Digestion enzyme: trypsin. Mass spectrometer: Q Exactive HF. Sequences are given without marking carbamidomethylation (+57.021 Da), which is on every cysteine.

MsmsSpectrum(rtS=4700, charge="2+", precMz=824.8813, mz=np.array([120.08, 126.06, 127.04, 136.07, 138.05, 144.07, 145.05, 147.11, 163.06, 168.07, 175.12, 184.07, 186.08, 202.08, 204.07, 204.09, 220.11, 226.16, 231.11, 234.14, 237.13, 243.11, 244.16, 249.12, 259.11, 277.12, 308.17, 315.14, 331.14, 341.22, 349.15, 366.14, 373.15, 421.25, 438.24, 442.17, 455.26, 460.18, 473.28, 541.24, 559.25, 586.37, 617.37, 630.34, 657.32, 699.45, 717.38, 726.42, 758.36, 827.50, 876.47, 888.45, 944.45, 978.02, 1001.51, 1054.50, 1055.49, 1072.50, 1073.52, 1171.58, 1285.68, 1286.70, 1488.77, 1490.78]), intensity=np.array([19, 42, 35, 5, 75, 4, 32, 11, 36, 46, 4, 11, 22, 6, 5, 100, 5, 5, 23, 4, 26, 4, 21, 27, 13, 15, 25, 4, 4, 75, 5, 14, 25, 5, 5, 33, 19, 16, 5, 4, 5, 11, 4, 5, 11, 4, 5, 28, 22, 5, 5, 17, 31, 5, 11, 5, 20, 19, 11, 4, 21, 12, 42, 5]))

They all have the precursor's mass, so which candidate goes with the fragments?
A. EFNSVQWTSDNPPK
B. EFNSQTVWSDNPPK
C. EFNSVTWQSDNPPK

The answer is A.

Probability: 0.99
Marked peaks:
341.22: y3
944.45: y8
249.12: a2
373.15: b3-18
758.36: y7
244.16: y2
1055.49: y9-17
455.26: y4
120.08: immonium F
1072.50: y9
460.18: b4-18
277.12: b2
259.11: b2-18
657.32: y6
147.11: y1
438.24: y4-17
349.15: internal FNS
226.16: y2-18
559.25: b5-18
1054.50: y9-18
1171.58: y10
331.14: internal FNS-18